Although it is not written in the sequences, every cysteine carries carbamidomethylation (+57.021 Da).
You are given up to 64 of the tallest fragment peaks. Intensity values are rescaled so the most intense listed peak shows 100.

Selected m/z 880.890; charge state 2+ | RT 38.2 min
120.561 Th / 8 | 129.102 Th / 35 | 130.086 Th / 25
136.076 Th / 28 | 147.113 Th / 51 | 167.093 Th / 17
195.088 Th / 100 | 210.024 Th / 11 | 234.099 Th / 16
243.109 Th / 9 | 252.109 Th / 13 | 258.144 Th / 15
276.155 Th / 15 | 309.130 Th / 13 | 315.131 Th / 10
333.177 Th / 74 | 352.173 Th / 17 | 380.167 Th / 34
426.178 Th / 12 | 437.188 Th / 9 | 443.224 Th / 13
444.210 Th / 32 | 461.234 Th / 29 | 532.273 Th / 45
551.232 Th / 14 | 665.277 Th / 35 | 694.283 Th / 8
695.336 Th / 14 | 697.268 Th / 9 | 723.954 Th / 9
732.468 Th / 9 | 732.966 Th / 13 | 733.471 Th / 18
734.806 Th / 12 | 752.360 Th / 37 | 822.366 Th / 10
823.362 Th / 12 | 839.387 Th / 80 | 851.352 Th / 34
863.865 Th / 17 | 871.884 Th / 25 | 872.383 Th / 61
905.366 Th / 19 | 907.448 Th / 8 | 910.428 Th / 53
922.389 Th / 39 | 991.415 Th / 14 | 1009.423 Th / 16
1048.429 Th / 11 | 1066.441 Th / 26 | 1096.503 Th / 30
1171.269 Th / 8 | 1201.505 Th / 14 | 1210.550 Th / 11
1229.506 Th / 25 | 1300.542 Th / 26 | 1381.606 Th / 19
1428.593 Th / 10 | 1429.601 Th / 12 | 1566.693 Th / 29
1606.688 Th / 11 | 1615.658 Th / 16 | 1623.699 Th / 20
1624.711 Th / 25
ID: HGGGAGNNWASGYAQGEK 99%
Modified residues: none | Elemental formula: C74H105N25O26 | Theoretical neutral mass: 1759.7663 Da | Share of listed intensity explained: 91% | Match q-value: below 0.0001 | Species: Trichoplusia ni | Observed mass: 1759.765 Da | Order taken from the database: none
Ion assignments: y1-H2O at 129.102, y1-NH3 at 130.086, imm Y at 136.076, y1 at 147.113, a2 at 167.093, b2 at 195.088, b3-H2O at 234.099, int AGN at 243.109, b3 at 252.109, y2-H2O at 258.144, y2 at 276.155, b4 at 309.130, int QGE at 315.131, y3 at 333.177, a5 at 352.173, b5 at 380.167, b9^2 at 426.178, b6 at 437.188, y4-H2O at 443.224, y4-NH3 at 444.210, y4 at 461.234, y5 at 532.273, b7 at 551.232, b8 at 665.277, y6 at 695.336, b16-NH3^2 at 734.806, y7 at 752.360, y8-NH3 at 822.366, a9 at 823.362, y8 at 839.387, b9 at 851.352, prec-H2O^2 at 871.884, prec-NH3^2 at 872.383, b10-NH3 at 905.366, y9 at 910.428, b10 at 922.389, b11-H2O at 991.415, b11 at 1009.423, b12-H2O at 1048.429, b12 at 1066.441, y10 at 1096.503, a13 at 1201.505, y11 at 1210.550, b13 at 1229.506, b14 at 1300.542, y13 at 1381.606, b15 at 1428.593, b15 isotope at 1429.601, y16 at 1566.693, y17-NH3 at 1606.688, y17 at 1623.699, y17 isotope at 1624.711

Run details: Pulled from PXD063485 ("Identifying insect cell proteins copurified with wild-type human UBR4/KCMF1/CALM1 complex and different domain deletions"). The sample was prepared from Trichoplusia ni. Digestion protease: trypsin. Spectra were acquired by HCD fragmentation; the instrument was Orbitrap Exploris 480.